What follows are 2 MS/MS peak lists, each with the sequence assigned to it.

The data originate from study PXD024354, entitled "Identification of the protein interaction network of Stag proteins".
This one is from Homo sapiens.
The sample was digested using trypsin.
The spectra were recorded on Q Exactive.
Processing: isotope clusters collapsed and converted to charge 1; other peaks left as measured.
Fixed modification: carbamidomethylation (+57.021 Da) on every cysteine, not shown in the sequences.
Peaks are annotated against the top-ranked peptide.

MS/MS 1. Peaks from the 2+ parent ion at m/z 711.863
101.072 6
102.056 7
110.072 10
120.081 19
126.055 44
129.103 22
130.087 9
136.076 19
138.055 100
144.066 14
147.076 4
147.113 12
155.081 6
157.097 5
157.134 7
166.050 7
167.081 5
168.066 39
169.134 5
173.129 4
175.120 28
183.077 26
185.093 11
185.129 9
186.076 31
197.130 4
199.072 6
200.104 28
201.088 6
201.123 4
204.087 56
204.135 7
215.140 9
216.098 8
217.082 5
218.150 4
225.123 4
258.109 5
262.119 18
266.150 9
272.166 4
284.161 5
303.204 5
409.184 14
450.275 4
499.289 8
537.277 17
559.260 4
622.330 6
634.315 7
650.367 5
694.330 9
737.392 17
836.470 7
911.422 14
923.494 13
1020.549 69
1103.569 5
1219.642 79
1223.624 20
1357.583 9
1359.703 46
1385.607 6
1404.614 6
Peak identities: y1 +R at 175.12 | y5 at 537.28 | y6 +L at 650.37 | y7 +S at 737.39 | y8 +V at 836.47 | y9 +S at 923.49 | y10 +P at 1020.55 | b2 +AQ at 200.10 | b2-NH3 at 183.08 | oxonium HexNAc fragment at 138.06 | oxonium HexNAc fragment at 144.07 | oxonium HexNAc-2H2O at 168.07 | oxonium HexNAc-H2O at 186.08 | oxonium HexNAc at 204.09 | Y0 at 1219.64 | PS-CO internal at 157.10 | PS-H2O internal at 167.08 | SL-CO internal at 173.13 | PS internal at 185.09 | SL internal at 201.12 | PSV-H2O internal at 266.15 | PSV internal at 284.16 | Q immonium at 101.07 | Y immonium at 136.08
Interpretation: AQPSVSLGAAYR, carrying O-linked sugar of composition HexNAc1 (+203.079 Da) at an undetermined site
Confidence: probable, 90%

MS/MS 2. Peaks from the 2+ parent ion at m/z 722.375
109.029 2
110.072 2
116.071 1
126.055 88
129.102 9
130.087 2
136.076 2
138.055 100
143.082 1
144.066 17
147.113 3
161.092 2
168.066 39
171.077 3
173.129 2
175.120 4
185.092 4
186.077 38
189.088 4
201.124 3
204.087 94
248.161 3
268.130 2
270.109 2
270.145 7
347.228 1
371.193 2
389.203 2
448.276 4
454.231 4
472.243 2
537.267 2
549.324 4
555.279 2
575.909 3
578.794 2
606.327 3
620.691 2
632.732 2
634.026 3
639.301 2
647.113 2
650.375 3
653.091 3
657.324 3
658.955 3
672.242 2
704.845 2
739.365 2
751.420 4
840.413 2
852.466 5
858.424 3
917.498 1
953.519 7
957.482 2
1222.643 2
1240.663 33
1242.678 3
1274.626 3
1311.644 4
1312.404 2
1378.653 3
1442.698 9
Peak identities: y1 +K at 147.11 | y2 +T at 248.16 | y3 +V at 347.23 | y4 +T at 448.28 | y5 +T at 549.32 | y6 +T at 650.38 | y7 +T at 751.42 | y8 +T at 852.47 | y9 +T at 953.52 | b2 +ST at 189.09 | b4 +VT at 389.20 | y1-H2O at 129.10 | y1-NH3 at 130.09 | b2-H2O at 171.08 | b3-H2O at 270.15 | b4-H2O at 371.19 | b5-H2O at 472.24 | a2 at 161.09 | oxonium HexNAc fragment at 138.06 | oxonium HexNAc fragment at 144.07 | oxonium HexNAc-2H2O at 168.07 | oxonium HexNAc-H2O at 186.08 | oxonium HexNAc at 204.09 | Y0 at 1240.66 | TV-CO internal at 173.13 | TV internal at 201.12
Interpretation: STVTTTTTTVTK with O-linked sugar of composition HexNAc1 (+203.079 Da); the site is not settled
Confidence: probable, 90%